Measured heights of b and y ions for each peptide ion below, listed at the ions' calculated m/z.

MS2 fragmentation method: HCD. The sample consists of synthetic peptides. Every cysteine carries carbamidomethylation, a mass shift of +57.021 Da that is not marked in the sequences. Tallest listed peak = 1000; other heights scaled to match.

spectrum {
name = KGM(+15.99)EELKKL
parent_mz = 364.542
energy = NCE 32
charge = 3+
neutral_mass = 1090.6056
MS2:
* m/z:132.102 height:328 ann:y1
* m/z:167.083 height:41 ann:b3 2+
* m/z:186.124 height:51 ann:b2
* m/z:194.650 height:23 ann:y3 2+
* m/z:251.192 height:404 ann:y4 2+
* m/z:260.197 height:1000 ann:y2
* m/z:333.159 height:167 ann:b3
* m/z:388.292 height:816 ann:y3
* m/z:416.715 height:26 ann:b7 2+
* m/z:453.752 height:59 ann:y7 2+
* m/z:462.202 height:194 ann:b4
* m/z:482.263 height:162 ann:y8 2+
* m/z:501.376 height:223 ann:y4
* m/z:591.244 height:96 ann:b5
* m/z:630.419 height:136 ann:y5
* m/z:704.328 height:58 ann:b6
* m/z:759.461 height:228 ann:y6
* m/z:832.423 height:66 ann:b7
}

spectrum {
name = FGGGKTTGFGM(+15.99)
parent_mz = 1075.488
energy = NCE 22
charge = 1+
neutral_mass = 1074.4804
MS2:
* m/z:319.140 height:56 ann:b4
* m/z:427.165 height:35 ann:y4
* m/z:447.235 height:364 ann:b5
* m/z:528.212 height:135 ann:y5
* m/z:548.283 height:439 ann:b6
* m/z:629.260 height:258 ann:y6
* m/z:649.330 height:649 ann:b7
* m/z:706.352 height:330 ann:b8
* m/z:757.355 height:46 ann:y7
* m/z:814.376 height:67 ann:y8
* m/z:853.420 height:1000 ann:b9
* m/z:871.398 height:182 ann:y9
* m/z:910.442 height:507 ann:b10
* m/z:928.419 height:91 ann:y10
}

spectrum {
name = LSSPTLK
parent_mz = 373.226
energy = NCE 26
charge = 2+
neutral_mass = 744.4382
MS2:
* m/z:147.113 height:167 ann:y1
* m/z:201.123 height:221 ann:b2
* m/z:229.652 height:20 ann:y4 2+
* m/z:260.197 height:38 ann:y2
* m/z:273.168 height:27 ann:y5 2+
* m/z:361.245 height:35 ann:y3
* m/z:458.297 height:182 ann:y4
* m/z:545.329 height:534 ann:y5
* m/z:632.361 height:1000 ann:y6
}

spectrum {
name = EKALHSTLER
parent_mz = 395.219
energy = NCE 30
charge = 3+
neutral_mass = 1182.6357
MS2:
* m/z:175.119 height:338 ann:y1
* m/z:290.166 height:55 ann:b5 2+
* m/z:304.162 height:135 ann:y2
* m/z:329.182 height:14 ann:b3
* m/z:371.696 height:638 ann:y6 2+
* m/z:417.246 height:311 ann:y3
* m/z:428.238 height:92 ann:y7 2+
* m/z:440.748 height:19 ann:b8 2+
* m/z:463.756 height:269 ann:y8 2+
* m/z:518.293 height:441 ann:y4
* m/z:527.804 height:58 ann:y9 2+
* m/z:605.325 height:1000 ann:y5
* m/z:742.384 height:173 ann:y6
* m/z:855.468 height:42 ann:y7
* m/z:926.505 height:14 ann:y8
}

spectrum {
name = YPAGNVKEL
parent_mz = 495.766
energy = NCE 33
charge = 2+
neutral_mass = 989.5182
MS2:
* m/z:132.102 height:102 ann:y1
* m/z:261.123 height:187 ann:b2
* m/z:332.160 height:51 ann:b3
* m/z:365.698 height:6 ann:b7 2+
* m/z:365.708 height:6 ann:y7 2+
* m/z:389.182 height:19 ann:b4
* m/z:389.239 height:252 ann:y3
* m/z:414.235 height:1000 ann:y8 2+
* m/z:430.219 height:35 ann:b8 2+
* m/z:488.308 height:47 ann:y4
* m/z:503.225 height:61 ann:b5
* m/z:602.293 height:81 ann:b6
* m/z:659.372 height:191 ann:y6
* m/z:730.409 height:342 ann:y7
* m/z:827.462 height:177 ann:y8
* m/z:859.431 height:12 ann:b8
}

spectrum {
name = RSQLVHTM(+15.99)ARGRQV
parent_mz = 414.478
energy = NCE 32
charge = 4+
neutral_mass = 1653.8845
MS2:
* m/z:118.086 height:38 ann:y1
* m/z:186.603 height:74 ann:b3 2+
* m/z:243.145 height:15 ann:b4 2+
* m/z:244.140 height:71 ann:b2
* m/z:343.706 height:41 ann:y6 2+
* m/z:357.854 height:163 ann:y9 3+
* m/z:361.209 height:90 ann:b6 2+
* m/z:372.199 height:1000 ann:b3
* m/z:411.733 height:33 ann:b7 2+
* m/z:417.224 height:31 ann:y7 2+
* m/z:459.267 height:68 ann:y4
* m/z:467.748 height:274 ann:y8 2+
* m/z:470.590 height:20 ann:b12 3+
* m/z:485.283 height:877 ann:b4
* m/z:536.277 height:626 ann:y9 2+
* m/z:584.352 height:363 ann:b5
* m/z:585.812 height:114 ann:y10 2+
* m/z:642.354 height:20 ann:y11 2+
}

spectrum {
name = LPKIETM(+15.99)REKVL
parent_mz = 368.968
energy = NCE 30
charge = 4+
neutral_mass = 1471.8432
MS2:
* m/z:132.102 height:413 ann:y1
* m/z:211.144 height:144 ann:b2
* m/z:231.170 height:217 ann:y2
* m/z:339.239 height:185 ann:b3
* m/z:421.576 height:83 ann:y10 3+
* m/z:446.750 height:159 ann:y7 2+
* m/z:447.923 height:76 ann:b11 3+
* m/z:453.927 height:1000 ann:y11 3+
* m/z:511.271 height:319 ann:y8 2+
* m/z:567.813 height:862 ann:y9 2+
* m/z:631.860 height:647 ann:y10 2+
* m/z:892.492 height:72 ann:y7
* m/z:1021.535 height:175 ann:y8
}

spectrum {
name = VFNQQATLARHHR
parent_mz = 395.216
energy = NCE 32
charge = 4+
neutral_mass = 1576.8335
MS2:
* m/z:156.593 height:10 ann:y2 2+
* m/z:175.119 height:570 ann:y1
* m/z:225.122 height:16 ann:y3 2+
* m/z:247.144 height:187 ann:b2
* m/z:263.825 height:10 ann:y6 3+
* m/z:297.507 height:17 ann:y7 3+
* m/z:303.173 height:35 ann:y4 2+
* m/z:312.178 height:112 ann:y2
* m/z:338.691 height:245 ann:y5 2+
* m/z:361.187 height:134 ann:b3
* m/z:395.233 height:514 ann:y6 2+
* m/z:445.757 height:1000 ann:y7 2+
* m/z:449.237 height:181 ann:y3
* m/z:481.276 height:841 ann:y8 2+
* m/z:489.246 height:155 ann:b4
* m/z:545.305 height:231 ann:y9 2+
* m/z:609.334 height:113 ann:y10 2+
* m/z:617.304 height:45 ann:b5
* m/z:666.356 height:62 ann:y11 2+
}

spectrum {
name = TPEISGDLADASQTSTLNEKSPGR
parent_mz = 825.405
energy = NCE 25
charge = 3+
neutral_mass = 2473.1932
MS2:
* m/z:175.119 height:15 ann:y1
* m/z:199.108 height:217 ann:b2
* m/z:232.140 height:8 ann:y2
* m/z:272.664 height:10 ann:y5 2+
* m/z:328.150 height:483 ann:b3
* m/z:329.193 height:145 ann:y3
* m/z:394.206 height:13 ann:y7 2+
* m/z:416.225 height:189 ann:y4
* m/z:441.234 height:309 ann:b4
* m/z:450.749 height:9 ann:y8 2+
* m/z:501.272 height:32 ann:y9 2+
* m/z:528.266 height:142 ann:b5
* m/z:544.320 height:61 ann:y5
* m/z:544.788 height:35 ann:y10 2+
* m/z:585.288 height:19 ann:b6
* m/z:595.312 height:44 ann:y11 2+
* m/z:659.341 height:31 ann:y12 2+
* m/z:673.363 height:41 ann:y6
* m/z:700.315 height:85 ann:b7
* m/z:702.857 height:71 ann:y13 2+
* m/z:738.376 height:145 ann:y14 2+
* m/z:787.406 height:127 ann:y7
* m/z:795.890 height:180 ann:y15 2+
* m/z:813.399 height:99 ann:b8
* m/z:831.408 height:253 ann:y16 2+
* m/z:884.436 height:38 ann:b9
* m/z:887.950 height:157 ann:y17 2+
* m/z:900.490 height:52 ann:y8
* m/z:945.464 height:99 ann:y18 2+
* m/z:973.974 height:381 ann:y19 2+
* m/z:999.463 height:59 ann:b10
* m/z:1001.537 height:55 ann:y9
* m/z:1017.490 height:1000 ann:y20 2+
* m/z:1070.500 height:25 ann:b11
* m/z:1073.511 height:10 ann:b21 2+
* m/z:1074.032 height:304 ann:y21 2+
* m/z:1088.569 height:76 ann:y10
* m/z:1138.554 height:208 ann:y22 2+
* m/z:1150.548 height:10 ann:b23 2+
* m/z:1157.532 height:13 ann:b12
* m/z:1187.080 height:9 ann:y23 2+
* m/z:1189.617 height:68 ann:y11
* m/z:1285.591 height:12 ann:b13
* m/z:1317.676 height:14 ann:y12
* m/z:1404.708 height:29 ann:y13
* m/z:1475.745 height:15 ann:y14
* m/z:1590.772 height:12 ann:y15
}

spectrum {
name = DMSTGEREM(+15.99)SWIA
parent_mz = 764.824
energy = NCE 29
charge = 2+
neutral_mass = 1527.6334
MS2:
* m/z:203.139 height:923 ann:y2
* m/z:247.075 height:548 ann:b2
* m/z:334.107 height:292 ann:b3
* m/z:389.218 height:83 ann:y3
* m/z:570.718 height:222 ann:b10 2+
* m/z:663.758 height:241 ann:b11 2+
* m/z:777.320 height:140 ann:b7
* m/z:906.362 height:242 ann:b8
* m/z:1053.398 height:492 ann:b9
* m/z:1094.494 height:185 ann:y9
* m/z:1140.430 height:910 ann:b10
* m/z:1195.541 height:144 ann:y10
* m/z:1282.573 height:202 ann:y11
* m/z:1326.509 height:1000 ann:b11
}